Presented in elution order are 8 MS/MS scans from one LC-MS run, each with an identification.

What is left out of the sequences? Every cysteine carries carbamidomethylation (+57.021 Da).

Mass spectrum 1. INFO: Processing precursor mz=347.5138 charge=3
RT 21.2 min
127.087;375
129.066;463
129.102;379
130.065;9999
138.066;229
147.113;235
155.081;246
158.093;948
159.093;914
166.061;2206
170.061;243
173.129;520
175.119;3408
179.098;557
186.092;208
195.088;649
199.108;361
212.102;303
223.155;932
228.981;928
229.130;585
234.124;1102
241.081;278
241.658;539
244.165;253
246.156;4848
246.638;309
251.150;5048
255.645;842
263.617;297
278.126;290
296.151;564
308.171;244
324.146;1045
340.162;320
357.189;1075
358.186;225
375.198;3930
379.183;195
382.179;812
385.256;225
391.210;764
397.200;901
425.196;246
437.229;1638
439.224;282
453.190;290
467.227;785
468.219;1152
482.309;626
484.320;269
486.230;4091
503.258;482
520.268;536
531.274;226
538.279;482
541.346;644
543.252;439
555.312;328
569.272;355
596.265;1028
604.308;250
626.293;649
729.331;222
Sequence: IHWTQEAR
Confidence: very strong, 99%
Precursor mass error: -0.3 ppm
Peak assignments:
251.150,b2
246.156,y2
486.230,y4-NH3
375.198,y3
175.119,y1
437.229,b3
357.189,y3-H2O
324.146,internal-HW
158.093,y1-NH3
223.155,a2
159.093,imm W
229.130,y2-NH3
296.151,internal-HW-CO
179.098,y3-H2O(2+)
520.268,b4-H2O
538.279,b4
503.258,y4
604.308,y5
425.196,b7-NH3(2+)

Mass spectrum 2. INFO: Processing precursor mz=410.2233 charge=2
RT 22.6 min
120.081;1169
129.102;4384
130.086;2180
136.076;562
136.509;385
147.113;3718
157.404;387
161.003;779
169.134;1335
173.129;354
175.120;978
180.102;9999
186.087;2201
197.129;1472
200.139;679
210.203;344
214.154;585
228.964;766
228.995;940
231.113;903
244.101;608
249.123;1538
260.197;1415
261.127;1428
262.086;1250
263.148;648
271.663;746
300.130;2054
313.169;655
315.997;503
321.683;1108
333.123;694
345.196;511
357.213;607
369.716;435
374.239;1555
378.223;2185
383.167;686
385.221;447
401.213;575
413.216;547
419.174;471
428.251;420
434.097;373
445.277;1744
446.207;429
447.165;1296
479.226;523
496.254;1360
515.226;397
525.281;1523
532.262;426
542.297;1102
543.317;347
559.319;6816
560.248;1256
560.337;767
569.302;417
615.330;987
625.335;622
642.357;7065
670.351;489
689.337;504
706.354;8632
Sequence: IM(+15.99)NANIK
Confidence: very strong, 99%
Precursor mass error: +0.0 ppm
Peak assignments:
706.354,y6
642.357,y6-CH4SO
559.319,y5
129.102,y1-H2O
147.113,y1
378.223,precursor-CH4SO(2+)
130.086,y1-NH3
300.130,internal-NAN
445.277,y4
374.239,y3
197.129,b2-CH4SO
261.127,b2
260.197,y2
496.254,b5-CH4SO
447.165,internal-M(+15.99)NAN
560.248,b5
542.297,y5-NH3
333.123,internal-M(+15.99)NA
357.213,y3-NH3
401.213,precursor-H2O(2+)
413.216,internal-NANI
446.207,b4
428.251,y4-NH3

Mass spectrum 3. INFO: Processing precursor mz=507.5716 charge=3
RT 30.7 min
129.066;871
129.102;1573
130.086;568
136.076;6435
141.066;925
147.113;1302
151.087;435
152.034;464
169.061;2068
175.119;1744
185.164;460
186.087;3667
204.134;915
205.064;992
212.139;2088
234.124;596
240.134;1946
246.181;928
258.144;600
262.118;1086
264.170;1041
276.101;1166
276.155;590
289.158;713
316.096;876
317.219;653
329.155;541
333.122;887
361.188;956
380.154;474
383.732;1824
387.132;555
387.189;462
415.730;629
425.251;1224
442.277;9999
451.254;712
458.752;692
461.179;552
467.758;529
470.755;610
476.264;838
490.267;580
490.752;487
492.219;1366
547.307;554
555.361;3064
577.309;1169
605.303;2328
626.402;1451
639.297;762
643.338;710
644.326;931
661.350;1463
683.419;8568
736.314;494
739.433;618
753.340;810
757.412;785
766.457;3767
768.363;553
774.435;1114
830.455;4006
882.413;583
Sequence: GRDYLYNYAEEK
Confidence: very strong, 99%
Precursor mass error: -0.9 ppm
Peak assignments:
136.076,imm Y
605.303,b5
129.102,y1-H2O
492.219,b4
147.113,y1
577.309,a5
753.340,y6
639.297,y5
258.144,y2-H2O
276.155,y2
882.413,b7
130.086,y1-NH3
768.363,b6
329.155,b3
736.314,y6-NH3
387.189,y3-H2O

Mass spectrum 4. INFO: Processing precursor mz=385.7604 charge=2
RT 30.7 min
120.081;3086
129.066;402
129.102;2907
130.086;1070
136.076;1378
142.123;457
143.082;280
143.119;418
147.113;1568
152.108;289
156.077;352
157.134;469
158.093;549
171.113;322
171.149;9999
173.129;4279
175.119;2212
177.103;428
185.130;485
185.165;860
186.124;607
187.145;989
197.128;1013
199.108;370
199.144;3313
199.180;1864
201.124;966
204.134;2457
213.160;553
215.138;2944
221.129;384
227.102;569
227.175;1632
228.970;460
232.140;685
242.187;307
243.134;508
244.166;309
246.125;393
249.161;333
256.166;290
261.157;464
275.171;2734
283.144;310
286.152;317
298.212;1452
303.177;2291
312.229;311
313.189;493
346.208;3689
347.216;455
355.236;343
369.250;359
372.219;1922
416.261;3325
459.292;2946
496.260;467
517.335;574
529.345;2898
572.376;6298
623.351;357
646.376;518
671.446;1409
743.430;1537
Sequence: VVLLAAGK
Confidence: very strong, 99%
Precursor mass error: +0.1 ppm
Peak assignments:
171.149,a2
572.376,y6
346.208,y4
199.144,b2
459.292,y5
129.102,y1-H2O
275.171,y3
204.134,y2
199.180,internal-LL-CO
227.175,internal-LL
147.113,y1
298.212,internal-LLA
671.446,y7
130.086,y1-NH3
185.165,internal-VL-CO
186.124,y2-H2O
213.160,internal-VL
313.189,internal-LAAG
185.130,internal-LA
157.134,internal-LA-CO
129.066,internal-AG
369.250,internal-LLAA
312.229,b3
256.166,internal-LAA
143.082,internal-AA

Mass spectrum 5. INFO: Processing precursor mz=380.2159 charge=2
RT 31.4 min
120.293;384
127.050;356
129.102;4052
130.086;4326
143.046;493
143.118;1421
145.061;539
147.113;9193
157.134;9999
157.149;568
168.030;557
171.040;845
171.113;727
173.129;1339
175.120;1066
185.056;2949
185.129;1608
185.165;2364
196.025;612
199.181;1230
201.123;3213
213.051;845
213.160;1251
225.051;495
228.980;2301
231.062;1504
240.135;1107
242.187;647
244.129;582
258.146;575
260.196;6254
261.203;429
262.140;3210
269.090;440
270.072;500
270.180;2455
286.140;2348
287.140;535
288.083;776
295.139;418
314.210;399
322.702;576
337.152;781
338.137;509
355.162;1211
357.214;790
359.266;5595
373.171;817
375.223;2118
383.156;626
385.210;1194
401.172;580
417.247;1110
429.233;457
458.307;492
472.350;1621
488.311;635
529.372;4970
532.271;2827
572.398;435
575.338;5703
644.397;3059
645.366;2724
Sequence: DDGLVLK
Confidence: very strong, 99%
Precursor mass error: -0.2 ppm
Peak assignments:
147.113,y1
260.196,y2
359.266,y3
529.372,y5
130.086,y1-NH3
129.102,y1-H2O
644.397,y6
270.180,internal-GLV
286.140,internal-DGL
472.350,y4
231.062,b2
385.210,internal-DGLV
213.051,b2-H2O
373.171,a4
288.083,b3
242.187,y2-H2O
383.156,b4-H2O
401.172,b4
322.702,y6(2+)
270.072,b3-H2O

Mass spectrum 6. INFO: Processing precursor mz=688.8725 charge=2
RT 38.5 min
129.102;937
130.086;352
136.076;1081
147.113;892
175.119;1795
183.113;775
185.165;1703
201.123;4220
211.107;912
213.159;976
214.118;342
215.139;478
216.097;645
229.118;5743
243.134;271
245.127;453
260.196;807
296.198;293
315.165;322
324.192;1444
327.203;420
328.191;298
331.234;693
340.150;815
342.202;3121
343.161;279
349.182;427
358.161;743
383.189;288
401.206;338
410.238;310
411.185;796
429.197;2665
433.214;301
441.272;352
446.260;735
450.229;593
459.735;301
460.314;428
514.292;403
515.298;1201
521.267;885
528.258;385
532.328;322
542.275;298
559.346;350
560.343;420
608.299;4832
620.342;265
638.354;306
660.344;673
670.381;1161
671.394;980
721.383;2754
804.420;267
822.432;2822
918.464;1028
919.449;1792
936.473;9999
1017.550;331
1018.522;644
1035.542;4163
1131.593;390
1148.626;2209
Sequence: EVLVNTISATSSR
Confidence: very strong, 99%
Precursor mass error: -0.2 ppm
Peak assignments:
936.473,y9
229.118,b2
608.299,y6
201.123,a2
1035.542,y10
342.202,b3
822.432,y8
721.383,y7
1148.626,y11
175.119,y1
919.449,y9-NH3
185.165,internal-VL-CO
324.192,b3-H2O
918.464,y9-H2O
213.159,internal-VL
211.107,b2-H2O
521.267,y5
216.097,internal-NT
1018.522,y10-NH3
450.229,y4
215.139,internal-TI
245.127,y2-NH3
349.182,y3
327.203,internal-LVN
1131.593,y11-NH3
441.272,b4
214.118,internal-VN
315.165,internal-VNT
638.354,b6-H2O
459.735,y9-H2O(2+)
804.420,y8-H2O

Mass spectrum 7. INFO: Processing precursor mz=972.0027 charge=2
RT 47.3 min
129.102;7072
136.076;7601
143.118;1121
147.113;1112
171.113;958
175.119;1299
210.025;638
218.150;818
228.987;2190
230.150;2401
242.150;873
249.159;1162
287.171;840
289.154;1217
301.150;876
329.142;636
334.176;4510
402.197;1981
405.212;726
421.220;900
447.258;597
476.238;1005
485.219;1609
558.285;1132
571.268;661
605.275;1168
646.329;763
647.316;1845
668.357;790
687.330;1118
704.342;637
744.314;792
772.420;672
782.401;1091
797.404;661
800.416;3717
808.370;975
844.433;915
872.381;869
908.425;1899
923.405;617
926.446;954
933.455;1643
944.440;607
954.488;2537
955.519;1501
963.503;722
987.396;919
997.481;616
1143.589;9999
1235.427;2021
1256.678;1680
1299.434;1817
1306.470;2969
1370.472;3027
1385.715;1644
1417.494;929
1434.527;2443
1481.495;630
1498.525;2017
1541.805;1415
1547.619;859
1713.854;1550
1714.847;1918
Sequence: VKGDGTEIPITQVEEEAK
Confidence: very strong, 99%
Precursor mass error: +0.7 ppm
Peak assignments:
1143.589,y10
129.102,y1-H2O
800.416,b8
1256.678,y11
1385.715,y12
933.455,y8
605.275,y5
558.285,b6
687.330,b7
147.113,y1
782.401,b8-H2O
476.238,y4
301.150,internal-KGD
218.150,y2
668.357,internal-PITQVE
963.503,precursor-NH3(2+)
772.420,a8
704.342,y6

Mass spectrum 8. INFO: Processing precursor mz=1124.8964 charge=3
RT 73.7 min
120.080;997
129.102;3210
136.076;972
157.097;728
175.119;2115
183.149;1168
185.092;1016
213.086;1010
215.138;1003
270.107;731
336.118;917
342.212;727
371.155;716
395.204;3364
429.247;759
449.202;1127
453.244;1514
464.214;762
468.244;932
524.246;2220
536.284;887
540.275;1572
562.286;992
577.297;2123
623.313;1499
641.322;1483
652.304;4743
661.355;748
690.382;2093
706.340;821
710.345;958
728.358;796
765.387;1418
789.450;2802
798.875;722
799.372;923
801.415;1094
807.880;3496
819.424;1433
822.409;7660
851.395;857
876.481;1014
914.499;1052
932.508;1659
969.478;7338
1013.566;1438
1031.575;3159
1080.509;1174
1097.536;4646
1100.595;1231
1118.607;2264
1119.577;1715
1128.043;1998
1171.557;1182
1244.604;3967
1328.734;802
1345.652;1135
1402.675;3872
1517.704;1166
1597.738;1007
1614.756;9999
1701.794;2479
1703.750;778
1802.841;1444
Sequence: EIKDGYLLVSPLGGQTSPDGTFQFGIQEGYR
Confidence: very strong, 99%
Precursor mass error: -0.0 ppm
Peak assignments:
1614.756,y14
822.409,y7
969.478,y8
652.304,y5
1097.536,y9
1244.604,y10
1402.675,y12
807.880,y14(2+)
395.204,y3
1031.575,b9
1701.794,y15
1118.607,b10
524.246,y4
175.119,y1
1128.043,y21(2+)
932.508,b8
453.244,internal-PLGGQ
1802.841,y16
1013.566,b9-H2O
819.424,b7
765.387,y6
1100.595,b10-H2O
1171.557,y22(2+)
1080.509,y9-NH3
1517.704,y13
1345.652,y11
449.202,internal-DGYL
801.415,b7-H2O
914.499,b8-H2O
185.092,internal-SP
213.086,internal-PD
1597.738,y14-NH3
215.138,a2
120.080,imm F
136.076,imm Y
468.244,b4-H2O
799.372,y14-NH3(2+)
336.118,internal-DGY
851.395,y15(2+)
706.340,b6
1328.734,b12
464.214,internal-KDGY
270.107,internal-PDG
157.097,internal-SP-CO
798.875,y14-H2O(2+)
371.155,internal-PDGT

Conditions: Sample details: organism: Metallosphaera javensis and Candidatus Micrarchaeota ARM-1; material: whole cells; treatment: co-culture with symbiont ARM-1. Protease used: trypsin. Tandem mass spectra were obtained on Orbitrap Exploris 480 by means of HCD fragmentation.